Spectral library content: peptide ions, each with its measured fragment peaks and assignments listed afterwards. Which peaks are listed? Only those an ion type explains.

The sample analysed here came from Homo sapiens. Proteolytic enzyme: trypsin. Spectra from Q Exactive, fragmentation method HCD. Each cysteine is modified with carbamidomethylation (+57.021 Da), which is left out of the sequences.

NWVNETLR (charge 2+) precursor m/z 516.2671
159.09 19 imm. W
175.12 27 y1
273.13 63 a2
288.20 24 y2
301.13 28 b2
518.29 16 y4
632.33 55 y5
731.40 100 y6
Confidence: 98%

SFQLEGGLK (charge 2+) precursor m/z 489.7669
101.07 15 imm. Q
102.06 4 imm. E
120.08 26 imm. F
129.10 5 y1-18
130.09 4 y1-17
147.11 8 y1
207.11 100 a2
235.11 14 b2
260.20 2 y2
276.13 4 int FQ
317.22 3 y3
363.17 4 b3
363.71 11 y7-18^2+
374.24 15 y4
446.25 3 y8^2+
485.27 3 y5-18
503.28 13 y5
616.37 29 y6
726.42 7 y7-18
727.40 24 y7-17
744.43 22 y7
Confidence: 99%